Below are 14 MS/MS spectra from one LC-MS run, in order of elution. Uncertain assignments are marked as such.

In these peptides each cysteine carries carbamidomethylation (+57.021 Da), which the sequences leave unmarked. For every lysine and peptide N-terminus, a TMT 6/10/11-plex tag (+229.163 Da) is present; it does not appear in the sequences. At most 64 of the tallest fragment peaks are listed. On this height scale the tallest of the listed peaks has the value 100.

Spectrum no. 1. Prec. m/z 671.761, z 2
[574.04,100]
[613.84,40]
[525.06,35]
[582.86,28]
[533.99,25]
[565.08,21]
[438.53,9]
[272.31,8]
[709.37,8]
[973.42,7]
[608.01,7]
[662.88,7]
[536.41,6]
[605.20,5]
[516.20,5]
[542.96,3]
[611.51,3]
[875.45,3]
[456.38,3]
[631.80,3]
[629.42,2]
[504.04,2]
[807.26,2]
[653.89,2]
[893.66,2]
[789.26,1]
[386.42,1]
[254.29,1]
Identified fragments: 272.31 y2, 254.29 y2-H2O, 438.53 y4-H3PO4, 605.20 y5-H3PO4, 386.42 b2-H3PO4, 709.37 b4-H3PO4, 973.42 b6-H3PO4, 456.38 a2, 662.88 p-H2O++
Top candidate: S(+79.97)SRS(+79.97)S(+79.97)PPR (30%); SS(+79.97)RS(+79.97)S(+79.97)PPR (30%); S(+79.97)S(+79.97)RS(+79.97)SPPR (15%)

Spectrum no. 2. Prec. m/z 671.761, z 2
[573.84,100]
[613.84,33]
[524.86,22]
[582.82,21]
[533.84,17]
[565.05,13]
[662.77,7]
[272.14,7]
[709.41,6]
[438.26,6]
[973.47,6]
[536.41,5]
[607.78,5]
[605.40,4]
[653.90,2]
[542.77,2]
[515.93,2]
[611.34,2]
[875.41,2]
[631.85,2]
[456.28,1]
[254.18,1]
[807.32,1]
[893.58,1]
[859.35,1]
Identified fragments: 272.14 y2, 859.35 y6, 807.32 b4, 254.18 y2-H2O, 438.26 y4-H3PO4, 605.40 y5-H3PO4, 709.41 b4-H3PO4, 973.47 b6-H3PO4, 456.28 a2, 662.77 p-H2O++
Top candidate: S(+79.97)SRS(+79.97)PS(+79.97)PR (50%); SS(+79.97)RS(+79.97)PS(+79.97)PR (35%)

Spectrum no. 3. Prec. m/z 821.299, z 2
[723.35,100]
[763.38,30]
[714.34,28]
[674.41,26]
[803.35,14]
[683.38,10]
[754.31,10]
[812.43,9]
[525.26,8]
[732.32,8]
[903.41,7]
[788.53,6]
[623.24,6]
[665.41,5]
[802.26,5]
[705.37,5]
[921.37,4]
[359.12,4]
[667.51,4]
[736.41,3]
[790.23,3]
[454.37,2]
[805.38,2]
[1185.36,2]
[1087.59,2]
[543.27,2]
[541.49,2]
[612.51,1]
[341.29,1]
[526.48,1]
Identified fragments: 359.12 y3, 623.24 y5, 790.23 y6, 454.37 b2, 525.26 y5-H3PO4, 667.51 b5-H3PO4, 754.31 b6-H3PO4, 921.37 b7-H3PO4, 1185.36 b9-H3PO4, 812.43 p-H2O++
Top candidate: SHSGS(+79.97)SS(+79.97)PS(+79.97)PSR (35%); SHSGSS(+79.97)S(+79.97)PS(+79.97)PSR (30%); SHS(+79.97)GSSS(+79.97)PS(+79.97)PSR (10%)

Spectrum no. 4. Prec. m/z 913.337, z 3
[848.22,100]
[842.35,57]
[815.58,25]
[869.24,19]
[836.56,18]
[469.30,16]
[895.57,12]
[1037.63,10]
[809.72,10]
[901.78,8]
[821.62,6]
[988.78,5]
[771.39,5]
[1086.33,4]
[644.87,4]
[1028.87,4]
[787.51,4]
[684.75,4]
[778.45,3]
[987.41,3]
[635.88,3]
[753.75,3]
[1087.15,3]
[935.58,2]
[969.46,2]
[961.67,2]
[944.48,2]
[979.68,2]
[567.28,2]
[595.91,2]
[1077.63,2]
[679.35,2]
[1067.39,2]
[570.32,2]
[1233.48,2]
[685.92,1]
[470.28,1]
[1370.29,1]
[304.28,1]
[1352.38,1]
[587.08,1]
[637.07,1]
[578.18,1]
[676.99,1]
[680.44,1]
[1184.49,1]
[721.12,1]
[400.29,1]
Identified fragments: 771.39 y6, 1086.33 y18++, 778.45 b5, 979.68 b7, 644.87 b10++, 836.56 b13++, 869.24 y7-NH3, 969.46 y8-H3PO4, 988.78 y17-H3PO4++, 1028.87 y17-H2O++, 1037.63 y18-H3PO4++, 469.30 b3-H3PO4, 961.67 b7-H2O, 635.88 b10-H2O++, 787.51 b13-H3PO4++, 935.58 b15-H3PO4++, 470.28 b3-H3PO4 isotope
Top candidate: GLS(+79.97)PNNSGHDS(+79.97)TDT(+79.97)DSNHEER (25%); GLS(+79.97)PNNS(+79.97)GHDSTDT(+79.97)DSNHEER (20%); GLS(+79.97)PNNSGHDS(+79.97)TDTDS(+79.97)NHEER (20%); GLS(+79.97)PNNS(+79.97)GHDSTDTDS(+79.97)NHEER (15%)

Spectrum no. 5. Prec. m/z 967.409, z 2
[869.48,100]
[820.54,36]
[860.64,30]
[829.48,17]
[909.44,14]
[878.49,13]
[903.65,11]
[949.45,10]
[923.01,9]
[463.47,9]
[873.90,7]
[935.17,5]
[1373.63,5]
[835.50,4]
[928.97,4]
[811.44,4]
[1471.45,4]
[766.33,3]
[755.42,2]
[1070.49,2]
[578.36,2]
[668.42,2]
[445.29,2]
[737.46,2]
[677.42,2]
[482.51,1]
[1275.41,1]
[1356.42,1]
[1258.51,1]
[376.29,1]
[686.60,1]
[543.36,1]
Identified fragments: 376.29 y1, 463.47 y2, 578.36 y3, 677.42 y4, 903.65 y6, 1070.49 y7, 1356.42 b9, 1471.45 b10, 766.33 b5-H3PO4, 1258.51 b9-H3PO4, 1373.63 b10-H3PO4
Top candidate: SRS(+79.97)GS(+79.97)S(+79.97)PEVDSK (35%); S(+79.97)RSGS(+79.97)S(+79.97)PEVDSK (30%); S(+79.97)RS(+79.97)GSS(+79.97)PEVDSK (25%)

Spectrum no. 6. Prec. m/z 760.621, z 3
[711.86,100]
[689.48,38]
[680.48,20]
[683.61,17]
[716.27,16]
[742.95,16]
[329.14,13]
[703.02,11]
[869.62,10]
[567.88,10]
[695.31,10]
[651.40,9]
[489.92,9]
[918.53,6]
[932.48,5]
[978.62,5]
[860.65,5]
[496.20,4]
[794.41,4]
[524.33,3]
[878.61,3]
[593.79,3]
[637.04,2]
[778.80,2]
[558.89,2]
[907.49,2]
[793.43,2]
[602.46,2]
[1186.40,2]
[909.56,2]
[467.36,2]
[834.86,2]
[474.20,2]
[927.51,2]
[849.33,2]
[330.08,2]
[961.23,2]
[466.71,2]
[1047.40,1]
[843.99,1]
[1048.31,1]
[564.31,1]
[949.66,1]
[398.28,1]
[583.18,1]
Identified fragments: 329.14 y3, 496.20 y4, 680.48 y6, 794.41 y7, 793.43 b5, 907.49 b6, 978.62 b7, 489.92 b7++, 398.28 y4-H3PO4, 778.80 y14-H2O++, 567.88 b9-H3PO4++
Top candidate: M(+15.99)ETVSNASS(+79.97)SS(+79.97)NPSS(+79.97)PGR (45%); M(+15.99)ETVSNASS(+79.97)S(+79.97)SNPSS(+79.97)PGR (20%); M(+15.99)ETVSNAS(+79.97)SSS(+79.97)NPSS(+79.97)PGR (10%); M(+15.99)ETVSNAS(+79.97)S(+79.97)SSNPSS(+79.97)PGR (5%)

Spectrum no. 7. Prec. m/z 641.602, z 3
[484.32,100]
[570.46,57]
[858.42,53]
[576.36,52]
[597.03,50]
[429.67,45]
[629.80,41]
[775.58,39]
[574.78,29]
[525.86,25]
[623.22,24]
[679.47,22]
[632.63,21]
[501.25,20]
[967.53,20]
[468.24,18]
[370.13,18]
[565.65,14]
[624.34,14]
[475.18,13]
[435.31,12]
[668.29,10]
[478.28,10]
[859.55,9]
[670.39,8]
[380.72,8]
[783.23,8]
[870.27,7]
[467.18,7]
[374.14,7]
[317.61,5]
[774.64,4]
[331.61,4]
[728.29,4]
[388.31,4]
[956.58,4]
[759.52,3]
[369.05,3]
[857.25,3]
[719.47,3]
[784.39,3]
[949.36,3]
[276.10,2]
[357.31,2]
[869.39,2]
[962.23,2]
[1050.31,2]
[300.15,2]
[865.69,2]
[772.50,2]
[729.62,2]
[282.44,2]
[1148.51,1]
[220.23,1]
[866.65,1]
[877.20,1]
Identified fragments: 276.10 y2, 501.25 y4, 668.29 y5, 783.23 y6, 870.27 y7, 967.53 y8, 484.32 y8++, 1148.51 y9, 574.78 y9++, 728.29 y12++, 468.24 b2, 956.58 b6, 570.46 y5-H3PO4, 772.50 y7-H3PO4, 869.39 y8-H3PO4, 949.36 y8-H2O, 435.31 y8-H3PO4++, 525.86 y9-H3PO4++, 679.47 y12-H3PO4++, 719.47 y12-H2O++, 370.13 b2-H3PO4, 467.18 b3-H3PO4, 858.42 b6-H3PO4, 478.28 b7-H3PO4++, 775.58 b5 or b12-H3PO4++, 784.39 y6 isotope, 859.55 b6-H3PO4 isotope
Top candidate: GT(+79.97)PPLT(+79.97)PSDS(+79.97)PQTR (90%)
Elemental formula: C69[13C]4H123N19[15N]O34P3 | Cleavages seen: 8 of 13 | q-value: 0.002

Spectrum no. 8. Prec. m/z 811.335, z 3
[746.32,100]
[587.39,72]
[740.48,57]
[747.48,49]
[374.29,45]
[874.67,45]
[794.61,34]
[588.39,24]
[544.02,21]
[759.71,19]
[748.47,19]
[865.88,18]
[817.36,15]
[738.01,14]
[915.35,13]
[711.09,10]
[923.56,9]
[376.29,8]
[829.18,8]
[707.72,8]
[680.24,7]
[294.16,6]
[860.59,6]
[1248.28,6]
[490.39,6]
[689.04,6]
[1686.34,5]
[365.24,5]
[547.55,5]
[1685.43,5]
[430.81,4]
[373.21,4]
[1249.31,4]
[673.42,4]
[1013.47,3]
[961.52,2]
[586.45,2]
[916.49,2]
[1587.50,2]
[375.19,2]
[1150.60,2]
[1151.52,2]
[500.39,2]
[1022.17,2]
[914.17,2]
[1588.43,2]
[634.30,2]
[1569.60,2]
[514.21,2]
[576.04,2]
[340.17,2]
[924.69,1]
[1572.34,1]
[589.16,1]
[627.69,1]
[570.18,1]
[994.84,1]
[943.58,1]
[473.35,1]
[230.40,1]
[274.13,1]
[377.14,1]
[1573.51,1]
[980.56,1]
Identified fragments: 376.29 y1, 490.39 y2, 587.39 y3, 294.16 y3++, 747.48 y4, 374.29 y4++, 860.59 y5, 430.81 y5++, 544.02 y7++, 711.09 y9++, 759.71 y10++, 915.35 b6, 923.56 b13++, 817.36 b6-H3PO4, 673.42 b10-H3PO4++, 738.01 b11-H3PO4++, 794.61 b12-H3PO4++, 874.67 b13-H3PO4++, 377.14 y1 isotope, 588.39 y3 isotope, 748.47 y4 isotope, 916.49 b6 isotope
Top candidate: SETSS(+79.97)NPS(+79.97)S(+79.97)PEICPNK (80%); SETS(+79.97)SNPS(+79.97)S(+79.97)PEICPNK (15%)

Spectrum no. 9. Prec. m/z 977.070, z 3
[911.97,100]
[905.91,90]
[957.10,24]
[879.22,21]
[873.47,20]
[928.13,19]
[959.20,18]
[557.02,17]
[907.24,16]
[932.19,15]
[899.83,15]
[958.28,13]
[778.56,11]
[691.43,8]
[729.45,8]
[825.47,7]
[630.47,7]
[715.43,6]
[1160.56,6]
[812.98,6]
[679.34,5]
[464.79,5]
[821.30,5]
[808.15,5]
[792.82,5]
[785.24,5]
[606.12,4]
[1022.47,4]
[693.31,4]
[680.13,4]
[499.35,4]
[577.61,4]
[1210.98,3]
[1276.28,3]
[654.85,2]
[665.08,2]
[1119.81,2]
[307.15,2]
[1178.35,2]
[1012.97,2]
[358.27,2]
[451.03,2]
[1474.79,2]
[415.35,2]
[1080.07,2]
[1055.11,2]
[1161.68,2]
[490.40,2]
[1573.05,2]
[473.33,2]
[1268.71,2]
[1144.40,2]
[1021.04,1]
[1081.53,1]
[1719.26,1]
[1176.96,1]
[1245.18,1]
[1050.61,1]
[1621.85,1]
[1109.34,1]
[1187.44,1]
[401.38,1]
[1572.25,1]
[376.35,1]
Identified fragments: 691.43 y4, 907.24 y6, 1022.47 y7, 1276.28 y9, 715.43 b4, 464.79 b6++, 679.34 b9++, 1119.81 b16++, 1178.35 y9-H3PO4, 557.02 b8-H3PO4++, 630.47 b9-H3PO4++, 778.56 b11-H3PO4++
Top candidate: LRTDNVS(+79.97)DFS(+79.97)ES(+79.97)SDSENSNK (65%); LRTDNVS(+79.97)DFS(+79.97)ESS(+79.97)DSENSNK (30%)

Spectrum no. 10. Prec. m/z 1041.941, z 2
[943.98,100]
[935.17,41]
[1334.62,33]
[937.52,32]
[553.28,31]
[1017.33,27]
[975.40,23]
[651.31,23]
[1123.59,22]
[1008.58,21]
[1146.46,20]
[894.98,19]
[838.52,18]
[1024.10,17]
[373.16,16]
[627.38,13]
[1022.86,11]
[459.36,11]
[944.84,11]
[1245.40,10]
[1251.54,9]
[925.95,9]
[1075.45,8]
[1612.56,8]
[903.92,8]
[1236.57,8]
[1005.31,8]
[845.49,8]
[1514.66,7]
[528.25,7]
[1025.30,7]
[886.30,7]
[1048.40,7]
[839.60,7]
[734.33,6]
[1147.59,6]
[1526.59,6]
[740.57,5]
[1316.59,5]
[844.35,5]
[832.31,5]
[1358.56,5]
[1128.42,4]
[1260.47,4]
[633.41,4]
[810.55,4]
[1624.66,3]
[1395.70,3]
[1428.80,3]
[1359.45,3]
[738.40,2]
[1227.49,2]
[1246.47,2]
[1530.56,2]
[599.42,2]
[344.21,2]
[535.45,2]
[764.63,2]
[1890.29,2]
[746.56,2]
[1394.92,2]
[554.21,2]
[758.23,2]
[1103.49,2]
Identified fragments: 373.16 y3, 651.31 y5, 832.31 y6, 1075.45 y8, 1146.46 y9, 1245.40 y10, 1358.56 y11, 1624.66 y13, 344.21 b1, 459.36 b2, 838.52 b5, 937.52 b6, 1008.58 b7, 1123.59 b8, 1251.54 b9, 553.28 y5-H3PO4, 633.41 y5-H2O, 734.33 y6-H3PO4, 1048.40 y9-H3PO4, 1128.42 y9-H2O, 1147.59 y10-H3PO4, 1227.49 y10-H2O, 1526.59 y13-H3PO4, 528.25 b3-H3PO4, 627.38 b4-H3PO4, 740.57 b5-H3PO4, 1334.62 b10-H3PO4, 810.55 a5, 1246.47 y10 isotope, 1359.45 y11 isotope
Top candidate: NDS(+79.97)VIVADQT(+79.97)PT(+79.97)PTR (98%)
Elemental formula: C75[13C]4H135N21[15N]O37P3 | Cleavages seen: 10 of 14 | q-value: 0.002

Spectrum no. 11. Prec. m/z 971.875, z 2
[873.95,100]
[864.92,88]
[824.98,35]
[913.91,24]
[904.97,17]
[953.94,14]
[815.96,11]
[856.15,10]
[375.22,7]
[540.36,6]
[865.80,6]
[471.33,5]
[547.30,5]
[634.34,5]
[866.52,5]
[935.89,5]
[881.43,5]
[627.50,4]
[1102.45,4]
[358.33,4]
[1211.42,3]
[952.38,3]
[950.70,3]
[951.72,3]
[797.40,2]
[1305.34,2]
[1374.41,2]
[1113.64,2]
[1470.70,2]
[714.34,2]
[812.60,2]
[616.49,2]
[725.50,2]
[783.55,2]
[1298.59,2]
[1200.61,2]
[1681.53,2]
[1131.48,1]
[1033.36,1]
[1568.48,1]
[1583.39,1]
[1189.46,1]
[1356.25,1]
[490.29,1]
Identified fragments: 375.22 y3, 490.29 y4, 547.30 y5, 634.34 y6, 797.40 y7, 1305.34 y11, 358.33 b1, 471.33 b2, 1681.53 b12, 866.52 y8-H3PO4, 1033.36 y9-H3PO4, 1374.41 y12-H3PO4, 540.36 b3-H3PO4, 627.50 b4-H3PO4, 714.34 b5-H3PO4, 881.43 b6-H3PO4, 1211.42 b8-H3PO4, 1298.59 b9-H3PO4, 1470.70 b11-H3PO4
Top candidate: QLS(+79.97)SSS(+79.97)S(+79.97)YSGDISR (80%); QLSS(+79.97)SS(+79.97)S(+79.97)YSGDISR (5%)

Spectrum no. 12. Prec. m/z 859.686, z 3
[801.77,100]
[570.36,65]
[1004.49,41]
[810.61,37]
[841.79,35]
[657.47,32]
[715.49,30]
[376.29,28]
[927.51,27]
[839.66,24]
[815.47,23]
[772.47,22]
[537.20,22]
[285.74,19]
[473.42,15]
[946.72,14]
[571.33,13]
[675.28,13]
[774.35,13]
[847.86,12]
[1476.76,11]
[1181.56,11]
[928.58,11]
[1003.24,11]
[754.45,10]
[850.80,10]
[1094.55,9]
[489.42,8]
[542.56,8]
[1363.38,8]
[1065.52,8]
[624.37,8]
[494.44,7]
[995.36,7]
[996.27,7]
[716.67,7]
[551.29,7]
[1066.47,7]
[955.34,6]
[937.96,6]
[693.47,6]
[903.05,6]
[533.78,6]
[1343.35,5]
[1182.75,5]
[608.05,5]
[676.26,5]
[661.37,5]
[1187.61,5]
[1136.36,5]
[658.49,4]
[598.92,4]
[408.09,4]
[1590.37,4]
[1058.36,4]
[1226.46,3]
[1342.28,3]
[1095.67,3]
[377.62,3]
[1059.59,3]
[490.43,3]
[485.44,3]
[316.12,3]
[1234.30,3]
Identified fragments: 376.29 y1, 473.42 y2, 570.36 y3, 285.74 y3++, 657.47 y4, 772.47 y5, 494.44 y7++, 551.29 y8++, 608.05 y9++, 1234.30 b8, 1363.38 b9, 839.66 b12++, 1004.49 b15++, 754.45 y5-H2O, 598.92 y9-H2O++, 537.20 b3-H2O, 624.37 b4-H3PO4, 1136.36 b8-H3PO4, 955.34 b15-H3PO4++, 995.36 b15-H2O++, 571.33 y3 isotope, 658.49 y4 isotope
Top candidate: SAS(+79.97)S(+79.97)DTS(+79.97)EELNSQDSPPK (20%); SAS(+79.97)S(+79.97)DT(+79.97)SEELNSQDSPPK (15%); S(+79.97)AS(+79.97)SDTS(+79.97)EELNSQDSPPK (15%); S(+79.97)AS(+79.97)SDT(+79.97)SEELNSQDSPPK (15%)

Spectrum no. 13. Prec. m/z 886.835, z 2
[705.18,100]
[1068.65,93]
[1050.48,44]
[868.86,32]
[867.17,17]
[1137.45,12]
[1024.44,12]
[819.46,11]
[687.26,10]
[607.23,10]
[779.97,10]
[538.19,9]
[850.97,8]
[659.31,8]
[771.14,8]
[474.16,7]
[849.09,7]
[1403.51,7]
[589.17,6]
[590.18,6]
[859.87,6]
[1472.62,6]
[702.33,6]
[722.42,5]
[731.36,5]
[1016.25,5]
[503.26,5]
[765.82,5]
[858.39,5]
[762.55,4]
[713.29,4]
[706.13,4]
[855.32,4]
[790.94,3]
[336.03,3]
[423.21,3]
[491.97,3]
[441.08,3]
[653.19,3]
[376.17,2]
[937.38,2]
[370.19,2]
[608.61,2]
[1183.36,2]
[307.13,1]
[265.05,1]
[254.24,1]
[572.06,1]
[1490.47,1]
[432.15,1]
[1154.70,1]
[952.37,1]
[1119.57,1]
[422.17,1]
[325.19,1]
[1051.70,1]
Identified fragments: 370.19 y3, 441.08 y4, 538.19 y5, 705.18 y6, 1016.25 y9, 503.26 b3, 1068.65 b8, 1403.51 b11, 423.21 y4-H2O, 607.23 y6-H3PO4, 687.26 y6-H2O, 659.31 b5-H3PO4, 937.38 b7-H2O, 1050.48 b8-H2O, 1137.45 b9-H3PO4, 1472.62 b12-H2O, 706.13 y6 isotope
Top candidate: SDASS(+79.97)PTIS(+79.97)PASS(+79.97)P (80%); SDASS(+79.97)PT(+79.97)ISPASS(+79.97)P (10%); SDASS(+79.97)PTIS(+79.97)PAS(+79.97)SP (5%)

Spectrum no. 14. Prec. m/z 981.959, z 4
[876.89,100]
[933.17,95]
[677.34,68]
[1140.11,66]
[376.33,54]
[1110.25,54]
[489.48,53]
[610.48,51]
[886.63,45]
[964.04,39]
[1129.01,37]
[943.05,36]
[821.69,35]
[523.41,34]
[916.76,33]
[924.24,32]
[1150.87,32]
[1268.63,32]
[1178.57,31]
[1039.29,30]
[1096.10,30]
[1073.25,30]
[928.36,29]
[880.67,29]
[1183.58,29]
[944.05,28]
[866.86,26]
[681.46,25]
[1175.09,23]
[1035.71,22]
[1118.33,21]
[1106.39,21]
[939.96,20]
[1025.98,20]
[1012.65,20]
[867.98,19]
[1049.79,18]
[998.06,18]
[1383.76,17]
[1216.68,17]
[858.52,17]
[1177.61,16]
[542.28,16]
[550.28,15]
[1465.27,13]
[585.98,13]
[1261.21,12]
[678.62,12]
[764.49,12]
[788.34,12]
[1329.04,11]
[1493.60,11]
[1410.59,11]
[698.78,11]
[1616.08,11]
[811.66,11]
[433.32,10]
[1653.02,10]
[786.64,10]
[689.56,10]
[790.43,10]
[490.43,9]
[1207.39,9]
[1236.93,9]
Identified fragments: 376.33 y1, 523.41 y2, 610.48 y3, 681.46 y4, 678.62 y10++, 1216.68 y19++, 811.66 y19+++, 1329.04 y21++, 886.63 y21+++, 1096.10 y27+++, 1268.63 b9, 1493.60 b11, 1110.25 b17++, 1383.76 b22++, 1465.27 b23++, 542.28 b3-H3PO4, 1236.93 b20-H3PO4++, 1653.02 b28-H3PO4++
Top candidate: TQT(+79.97)PPVS(+79.97)PAPQPTEERLPSS(+79.97)PVYEDAASFK (60%); TQT(+79.97)PPVS(+79.97)PAPQPTEERLPS(+79.97)SPVYEDAASFK (10%); T(+79.97)QTPPVS(+79.97)PAPQPTEERLPSS(+79.97)PVYEDAASFK (5%); TQT(+79.97)PPVS(+79.97)PAPQPT(+79.97)EERLPSSPVYEDAASFK (5%)

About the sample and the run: Organism(s): Homo sapiens. The study asks which protein expression and phosphorylation changes follow microtubule depolymerization by vincristine in G1-phase primary acute lymphoblastic leukemia cells. Elutriated G1 cells were treated with vehicle or vincristine for 12 h, with or without palbociclib pretreatment to block death induction, in biological triplicate and measured by TMT-multiplexed phosphoproteomics and total proteomics. RIPA lysis, FASP trypsin/LysC digestion, TMT10-plex labelling, TiO2 and Fe-NTA phosphopeptide enrichment, basic pH RP fractionation into 18 super-fractions, nanoLC C18, Orbitrap Fusion Lumos SPS-MS3. Conditions of this sample: strain: ALL-5 primary acute lymphoblastic leukemia cells; material: cells (G1 phase, elutriated); health: acute lymphoblastic leukemia; medium: Iscove's Modified Dulbecco's Medium with supplements; extract: phosphopeptide enriched (TiO2 and Fe-NTA). Digestion: trypsin. The mass spectrometer used for acquisition was Orbitrap Fusion Lumos. Fragment tolerance: 0.5 m/z.